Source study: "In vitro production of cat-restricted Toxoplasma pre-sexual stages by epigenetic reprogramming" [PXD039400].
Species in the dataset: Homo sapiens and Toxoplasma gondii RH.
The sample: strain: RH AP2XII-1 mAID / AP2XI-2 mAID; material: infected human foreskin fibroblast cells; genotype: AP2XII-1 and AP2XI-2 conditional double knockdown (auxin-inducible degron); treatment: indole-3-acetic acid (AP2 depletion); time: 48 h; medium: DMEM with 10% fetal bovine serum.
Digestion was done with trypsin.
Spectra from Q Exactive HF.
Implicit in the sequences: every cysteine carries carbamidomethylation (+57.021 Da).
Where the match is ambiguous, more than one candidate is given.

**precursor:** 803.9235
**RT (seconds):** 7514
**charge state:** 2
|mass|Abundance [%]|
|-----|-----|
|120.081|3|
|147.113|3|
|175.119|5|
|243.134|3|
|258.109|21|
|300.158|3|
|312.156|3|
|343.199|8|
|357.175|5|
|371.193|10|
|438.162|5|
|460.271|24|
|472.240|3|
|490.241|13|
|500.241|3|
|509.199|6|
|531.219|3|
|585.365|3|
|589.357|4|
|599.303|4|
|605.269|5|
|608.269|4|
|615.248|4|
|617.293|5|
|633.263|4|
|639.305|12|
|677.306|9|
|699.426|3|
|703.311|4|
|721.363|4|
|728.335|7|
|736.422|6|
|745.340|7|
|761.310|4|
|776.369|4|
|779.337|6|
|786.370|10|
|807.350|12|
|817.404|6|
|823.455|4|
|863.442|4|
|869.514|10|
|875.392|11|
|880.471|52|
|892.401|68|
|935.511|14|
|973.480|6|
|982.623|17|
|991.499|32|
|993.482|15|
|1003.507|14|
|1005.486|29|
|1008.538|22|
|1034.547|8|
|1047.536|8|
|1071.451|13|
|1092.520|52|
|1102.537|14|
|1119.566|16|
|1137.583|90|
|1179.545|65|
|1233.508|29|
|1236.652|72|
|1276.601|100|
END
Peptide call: AGEIVEQGSFETLVK (99%)
Modifications: none
Elemental formula: C71H115N17O25
Monoisotopic mass: 1605.8250 Da
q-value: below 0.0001
Source protein: ABC transporter transmembrane region domain-containing protein (BN1205_039280, B6KPA6)
Peak identities:
y10	1137.58
y11	1236.65
y8	880.47
y9-NH3	991.50
y9	1008.54
b3	258.11
y10-H2O	1119.57
b4	371.19
a4	343.20
y6	736.42
int VEQ	357.18
y5	589.36
y8-NH3	863.44
b6	599.30
y7	823.46
imm F	120.08
int GEI	300.16
y1	147.11